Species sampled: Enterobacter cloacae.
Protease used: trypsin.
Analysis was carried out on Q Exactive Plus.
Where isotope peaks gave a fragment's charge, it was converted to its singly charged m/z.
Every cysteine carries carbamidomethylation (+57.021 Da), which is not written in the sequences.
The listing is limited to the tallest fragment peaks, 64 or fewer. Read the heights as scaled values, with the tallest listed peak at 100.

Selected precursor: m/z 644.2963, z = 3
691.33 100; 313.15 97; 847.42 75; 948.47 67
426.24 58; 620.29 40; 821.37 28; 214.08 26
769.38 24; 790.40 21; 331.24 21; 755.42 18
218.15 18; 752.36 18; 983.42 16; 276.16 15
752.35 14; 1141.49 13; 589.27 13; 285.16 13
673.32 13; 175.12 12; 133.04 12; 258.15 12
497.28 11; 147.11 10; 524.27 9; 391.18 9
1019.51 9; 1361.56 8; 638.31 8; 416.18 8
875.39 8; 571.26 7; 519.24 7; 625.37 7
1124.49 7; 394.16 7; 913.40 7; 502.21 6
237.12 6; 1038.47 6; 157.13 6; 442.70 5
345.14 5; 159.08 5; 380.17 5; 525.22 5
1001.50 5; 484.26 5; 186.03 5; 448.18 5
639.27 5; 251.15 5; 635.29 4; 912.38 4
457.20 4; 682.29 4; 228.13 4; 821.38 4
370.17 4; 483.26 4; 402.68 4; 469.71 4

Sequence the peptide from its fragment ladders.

Precursor neutral mass is 1929.867 Da (m/z 644.2963, charge state 3+).

y-ion ladder, read starting at the C-terminus, from H2O plus a proton (19.018):
y1 147.11: +128.09 = K
y2 276.16: +129.05 = E
y3 391.18: +115.02 = D
y4 519.24: +128.06 = Q
y5 620.29: +101.05 = T
y6 691.33: +71.04 = A
y7 790.40: +99.07 = V
y8 847.42: +57.02 = G
y9 948.47: +101.05 = T
y10 1019.51: +71.04 = A
Difference between MH+ and the last y ion: 911.36 = an open gap

b fragments, read from the N-terminus, starting with one proton (1.007):
b? 524.27: +523.26 = an open gap
b? 638.31: +114.04 = N
b? 752.35: +114.04 = N
b? 912.38: +160.03 = C(+57.02)
b? 983.42: +71.04 = A
b? 1141.49: +158.07 = possibly A + S, or G + T (order not shown)

Together the steps give {523.26}NNCATGVATQDEK, with each open stretch written as its mass.

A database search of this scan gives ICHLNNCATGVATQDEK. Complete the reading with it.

523.26 Da is IC[Carbamidomethyl]HL, whose residues add up to 523.258.
Its calculated mass is 1929.867 Da, and the precursor gives 1929.867.

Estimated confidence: 0.99
Fragment assignments: 147.11 -> y1, 276.16 -> y2, 391.18 -> y3, 519.24 -> y4, 620.29 -> y5, 691.33 -> y6, 790.40 -> y7, 847.42 -> y8, 948.47 -> y9, 1019.51 -> y10, 524.27 -> b4, 638.31 -> b5, 752.35 -> b6, 912.38 -> b7, 983.42 -> b8, 1141.49 -> b10, 258.15 -> y2-18, 502.21 -> y4-17, 673.32 -> y6-18, 1001.50 -> y10-18, 448.18 -> b7-17^2, 159.08 -> int. TG, 228.13 -> int. LN, 251.15 -> int. HL, 345.14 -> int. TQD, 416.18 -> int. ATQD, 525.22 -> int. CHLN, 133.04 -> immonium C(cam)